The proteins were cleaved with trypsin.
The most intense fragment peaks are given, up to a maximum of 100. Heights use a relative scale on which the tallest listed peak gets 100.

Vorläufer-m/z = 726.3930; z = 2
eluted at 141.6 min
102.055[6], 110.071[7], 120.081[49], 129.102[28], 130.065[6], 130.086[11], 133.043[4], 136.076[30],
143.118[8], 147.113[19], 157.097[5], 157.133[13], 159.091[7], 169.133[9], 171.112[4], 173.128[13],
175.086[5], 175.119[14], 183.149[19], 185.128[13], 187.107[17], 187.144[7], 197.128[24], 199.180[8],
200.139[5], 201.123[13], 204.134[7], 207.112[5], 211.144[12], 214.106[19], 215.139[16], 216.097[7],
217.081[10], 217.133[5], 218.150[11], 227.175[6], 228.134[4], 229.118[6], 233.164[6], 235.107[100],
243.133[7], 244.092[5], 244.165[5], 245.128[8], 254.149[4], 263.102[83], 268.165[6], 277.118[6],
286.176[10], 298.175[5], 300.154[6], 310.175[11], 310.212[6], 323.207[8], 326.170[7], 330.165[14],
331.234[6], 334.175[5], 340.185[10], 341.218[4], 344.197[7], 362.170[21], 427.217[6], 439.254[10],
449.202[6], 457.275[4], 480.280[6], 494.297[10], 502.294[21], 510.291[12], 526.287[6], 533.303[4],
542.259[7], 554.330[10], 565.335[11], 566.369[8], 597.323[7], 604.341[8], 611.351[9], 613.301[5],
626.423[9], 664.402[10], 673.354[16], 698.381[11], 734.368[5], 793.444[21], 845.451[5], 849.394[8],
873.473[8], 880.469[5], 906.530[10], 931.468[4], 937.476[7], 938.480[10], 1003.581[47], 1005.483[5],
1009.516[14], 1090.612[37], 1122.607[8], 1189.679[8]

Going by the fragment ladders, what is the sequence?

A precursor at m/z 726.3930 with charge 2+ means a neutral mass of 1450.771 Da.

Reading the y ions from the C-terminus, with water plus a proton (19.018) as the start:
y1 147.113: +128.095 = K
y2 218.150: +71.037 = A
y3 331.234: +113.084 = L/I
y4 494.297: +163.063 = Y
y5 565.335: +71.038 = A
y6 664.402: +99.067 = V
y7 793.444: +129.042 = E
y8 906.530: +113.086 = L/I
y9 1003.581: +97.051 = P
y10 1090.612: +87.031 = S
y11 1189.679: +99.067 = V
Step from the final y ion to the whole peptide (MH+): 262.10 = a gap (could be D + F, or M + M, in either order)

b ions read from the N-terminal end; the starting point is a proton (1.007):
b2 263.102: +262.095 = a gap (could be D + F, or M + M, in either order)
b3 362.170: +99.068 = V
b4 449.202: +87.032 = S

The steps fix <262.095>VSPLEVAYLAK, where a mass stands for residues that they leave open. L = Leu or Ile.

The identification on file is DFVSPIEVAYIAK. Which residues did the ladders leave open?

The gap of 262.095 is DF, calculated 262.095.
Calculated mass 1450.771 Da; observed 1450.771 Da.

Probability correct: 99%
Interpreted peaks:
a2 235.107
b2 263.102
immonium F 120.081
y9 1003.581
y10 1090.612
immonium Y 136.076
y1-H2O 129.102
y7 793.444
y9 2+ 502.294
b3 362.170
y1 147.113
PI-CO internal 183.149
VS internal 187.107
IE-CO internal 215.139
PIEVAY internal 673.354
IA-CO internal 157.133
IA internal 185.128
y2-NH3 201.123
PIEVA internal 510.291
PI internal 211.144
y2 218.150
y5 565.335
y1-NH3 130.086
y4 494.297
y6 664.402
PIEV internal 439.254
y8 906.530
PIE internal 340.185
VA-CO internal 143.118
y11 1189.679
IE internal 243.133
y3 331.234
b4 449.202
EVA internal 300.154
immonium E 102.055
EV internal 229.118
SPIE internal 427.217
a3 334.175
SPI internal 298.175
y2-H2O 200.139
VA internal 171.112